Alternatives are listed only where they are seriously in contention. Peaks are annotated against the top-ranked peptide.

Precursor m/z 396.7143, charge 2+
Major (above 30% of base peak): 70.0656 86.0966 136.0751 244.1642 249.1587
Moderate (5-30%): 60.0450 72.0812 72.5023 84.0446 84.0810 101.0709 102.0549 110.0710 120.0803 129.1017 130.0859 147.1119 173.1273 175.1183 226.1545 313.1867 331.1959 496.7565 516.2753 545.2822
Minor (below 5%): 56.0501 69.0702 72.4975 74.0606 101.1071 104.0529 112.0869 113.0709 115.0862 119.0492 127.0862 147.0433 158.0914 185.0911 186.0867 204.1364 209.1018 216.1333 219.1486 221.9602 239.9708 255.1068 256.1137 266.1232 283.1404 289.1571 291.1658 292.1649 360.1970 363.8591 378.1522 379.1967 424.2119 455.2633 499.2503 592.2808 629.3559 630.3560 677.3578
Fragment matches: 60.0450 = imm. S | 70.0656 = imm. P | 84.0810 = imm. K-NH3 | 86.0966 = imm. L/I | 101.1071 = imm. K | 129.1017 = y1-H2O | 130.0859 = y1-NH3 | 136.0751 = imm. Y | 147.1119 = y1 | 158.0914 = AN-CO internal | 185.0911 = SP internal | 186.0867 = AN internal | 226.1545 = y2-H2O | 244.1642 = y2 | 249.1587 = a2 | 313.1867 = y3-H2O | 331.1959 = y3 | 499.2503 = y5-NH3 | 516.2753 = y5 | 629.3559 = y6
Peptide candidates:
#1 YIANSPK - 0.98
Chemical formula: C36H57N9O11; Error: -4.7 ppm; Intensity explained: 65%; Cleavages seen: 5 of 6; Protein: Putative peptidase (tldD, A0A0K2GAC9); Neutral mass: 791.414 Da; Residues the ladder does not order: A3-N4

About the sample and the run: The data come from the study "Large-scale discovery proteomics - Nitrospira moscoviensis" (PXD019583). Taxonomy: Nitrospira moscoviensis. Protease: trypsin. These spectra were measured on Q Exactive.